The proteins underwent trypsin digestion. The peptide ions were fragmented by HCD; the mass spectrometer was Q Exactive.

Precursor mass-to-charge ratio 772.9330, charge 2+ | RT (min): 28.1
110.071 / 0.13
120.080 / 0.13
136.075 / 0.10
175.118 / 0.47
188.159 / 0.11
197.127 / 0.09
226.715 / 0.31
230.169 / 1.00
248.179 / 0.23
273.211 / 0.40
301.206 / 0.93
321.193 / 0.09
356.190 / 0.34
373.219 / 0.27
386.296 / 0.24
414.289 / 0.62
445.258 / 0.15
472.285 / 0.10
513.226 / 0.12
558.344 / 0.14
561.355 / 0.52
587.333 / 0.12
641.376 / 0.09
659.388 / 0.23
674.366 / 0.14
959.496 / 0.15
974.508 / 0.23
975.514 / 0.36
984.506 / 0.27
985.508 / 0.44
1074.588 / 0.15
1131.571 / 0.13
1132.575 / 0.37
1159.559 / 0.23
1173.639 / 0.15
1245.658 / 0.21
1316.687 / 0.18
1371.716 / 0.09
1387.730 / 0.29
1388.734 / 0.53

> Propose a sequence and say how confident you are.
#1 [+229.1629]-AIFPDSNVVPTR, 0.99

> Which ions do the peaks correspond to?
y1 at 175.118 | y3 at 373.219 | y4 at 472.285 | y9 at 984.506 | y10 at 1131.571 | b1 at 301.206 | b2 at 414.289 | b3 at 561.355 | b7 at 974.508 | y3-NH3 at 356.190 | a1 at 273.211 | a2 at 386.296 | VP internal at 197.127 | PDSNV internal at 513.226 | Imm-F at 120.080 | whole tag at 230.169

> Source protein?
Protein POST-ILLUMINATION CHLOROPHYLL FLUORESCENCE INCREASE, chloroplastic (PIFI, Q9LVZ5), residues 206 to 217 (shared; other genes: 2).

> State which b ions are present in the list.
b1, b2, b3 and b7.

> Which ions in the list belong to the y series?
y1, y3, y4, y9 and y10.

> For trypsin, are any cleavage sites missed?
No missed cleavages.